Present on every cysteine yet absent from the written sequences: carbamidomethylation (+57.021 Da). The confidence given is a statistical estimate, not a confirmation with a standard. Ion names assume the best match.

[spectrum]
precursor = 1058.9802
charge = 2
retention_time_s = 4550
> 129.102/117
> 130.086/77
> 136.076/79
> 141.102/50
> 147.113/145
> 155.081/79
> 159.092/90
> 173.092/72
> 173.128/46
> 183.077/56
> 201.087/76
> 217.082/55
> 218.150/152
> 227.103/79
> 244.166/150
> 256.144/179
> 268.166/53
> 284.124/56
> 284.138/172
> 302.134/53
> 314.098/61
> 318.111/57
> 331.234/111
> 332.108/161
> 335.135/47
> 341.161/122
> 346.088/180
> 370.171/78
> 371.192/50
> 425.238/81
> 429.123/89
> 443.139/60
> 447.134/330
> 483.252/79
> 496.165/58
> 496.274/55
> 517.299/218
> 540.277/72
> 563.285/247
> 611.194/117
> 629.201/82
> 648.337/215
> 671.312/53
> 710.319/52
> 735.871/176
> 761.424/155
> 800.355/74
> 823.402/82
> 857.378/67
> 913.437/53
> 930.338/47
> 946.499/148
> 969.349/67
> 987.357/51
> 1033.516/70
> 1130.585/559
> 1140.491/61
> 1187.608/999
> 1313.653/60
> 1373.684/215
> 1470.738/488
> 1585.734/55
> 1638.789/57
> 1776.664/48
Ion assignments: 1187.61 = y_12; 1130.59 = y_11; 1470.74 = y_14; 447.13 = int. TN[Deamidated]DD; 517.30 = y_5; 1373.68 = y_13; 648.34 = y_6; 346.09 = int. N[Deamidated]DD; 256.14 = int. PW-CO; 735.87 = y_14++; 284.14 = int. PW; 332.11 = int. TN[Deamidated]D; 761.42 = y_7; 218.15 = y_2; 946.50 = y_9; 147.11 = y_1; 341.16 = int. PWG; 129.10 = y_1-H2O; 331.23 = y_3; 159.09 = imm W; 629.20 = b_6-H2O; 155.08 = int. GP; 483.25 = int. PSGQL; 370.17 = int. PSGQ; 130.09 = y_1-NH3; 201.09 = b_2; 173.09 = a_2; 969.35 = b_9-H2O; 314.10 = int. TN[Deamidated]D-H2O; 443.14 = int. N[Deamidated]DDP; 318.11 = int. MGE; 183.08 = b_2-H2O; 284.12 = b_3-H2O; 217.08 = int. TN[Deamidated]; 302.13 = b_3; 371.19 = int. GEIA; 930.34 = b_8
Candidate: EATN[Deamidated]DDPWGPSGQLMGEIAK [99%]
Chemical formula: C90H137N23O34S
Calculated mass: 2115.9419 Da
Bond coverage: 13 of 19
Protein: Clathrin interactor 1 (CLINT1, Q14677)
Precursor neutral mass: 2115.946 Da
Order not shown by the fragments: E1-A2, N4-D6, P10-S11, G12-Q13, G16-E17

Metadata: Biological source: Homo sapiens. Recorded for this sample: clinical group: histologically normal; time: adult; material: retina; extract: basic reversed-phase peptide fractionation; method: basic reversed-phase fractionation, LTQ Orbitrap Elite; fraction: 07. Digested with trypsin. Spectra were acquired by HCD fragmentation.